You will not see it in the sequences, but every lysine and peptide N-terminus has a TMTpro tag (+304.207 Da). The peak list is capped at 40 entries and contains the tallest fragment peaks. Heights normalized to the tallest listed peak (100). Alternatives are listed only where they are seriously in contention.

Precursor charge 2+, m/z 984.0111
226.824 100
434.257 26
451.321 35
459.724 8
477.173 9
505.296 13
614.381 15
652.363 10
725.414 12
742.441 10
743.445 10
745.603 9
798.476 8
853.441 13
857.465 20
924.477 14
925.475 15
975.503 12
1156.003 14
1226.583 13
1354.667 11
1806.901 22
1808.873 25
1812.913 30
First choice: EAFNSAWDQYK (0.99)
Mods: only the fixed ones | Chemical formula: C78[13C]14H133N17[15N]4O26 | Monoisotopic mass: 1966.0082 Da | Precursor mass error: -0.3 ppm | Cleavages seen: 9 of 10 | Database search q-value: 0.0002
Assignments: y1 = 451.321 | b1 = 434.257 | y4 = 857.465 | b6 13C = 925.475 | y2 = 614.381 | b6 = 924.477 | b5 = 853.441 | b2 = 505.296 | precursor-NH3^2 = 975.503 | y3-NH3 = 725.414 | y3 = 742.441 | b3 = 652.363

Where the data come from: Proteolysis was carried out with trypsin. Spectrometer: Orbitrap Fusion Lumos.